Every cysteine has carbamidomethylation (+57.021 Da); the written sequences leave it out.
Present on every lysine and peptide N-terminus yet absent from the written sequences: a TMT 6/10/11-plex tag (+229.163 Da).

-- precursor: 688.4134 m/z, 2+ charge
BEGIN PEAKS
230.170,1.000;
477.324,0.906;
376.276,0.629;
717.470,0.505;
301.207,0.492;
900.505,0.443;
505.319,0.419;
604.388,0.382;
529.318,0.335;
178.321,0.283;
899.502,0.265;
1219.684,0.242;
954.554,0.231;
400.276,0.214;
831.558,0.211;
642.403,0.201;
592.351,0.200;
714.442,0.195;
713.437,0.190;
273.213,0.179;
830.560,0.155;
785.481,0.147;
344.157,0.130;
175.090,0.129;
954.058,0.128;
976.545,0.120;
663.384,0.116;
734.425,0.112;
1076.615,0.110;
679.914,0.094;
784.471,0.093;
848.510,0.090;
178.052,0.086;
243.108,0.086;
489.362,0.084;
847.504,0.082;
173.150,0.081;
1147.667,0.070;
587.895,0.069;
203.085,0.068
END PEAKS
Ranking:
- AVELAAN[Deamidated]TK [confident]
PTMs: deamidation on N7
Chemical formula: C55[13C]8H108N12[15N]2O19
Error: -0.1 ppm
Explained intensity: 54%
Cleavages seen: 8 of 8
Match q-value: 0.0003
Protein: Transketolase (TKT, P29401)
Protein positions: 457-465
Stretches of unproven order: none
Identified fragments: 230.170 -> tag ion, 273.213 -> a1, 301.207 -> b1, 376.276 -> y1, 400.276 -> b2, 477.324 -> y2, 529.318 -> b3, 592.351 -> y3, 642.403 -> b4, 663.384 -> y4, 713.437 -> b5, 734.425 -> y5, 784.471 -> b6, 847.504 -> y6, 899.502 -> b7, 976.545 -> y7

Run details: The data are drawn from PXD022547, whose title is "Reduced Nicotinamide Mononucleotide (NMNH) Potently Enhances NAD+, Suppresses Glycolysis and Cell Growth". Material from Homo sapiens was analysed. The sample was digested using trypsin. Instrument: Orbitrap Fusion Lumos (fragmentation by HCD).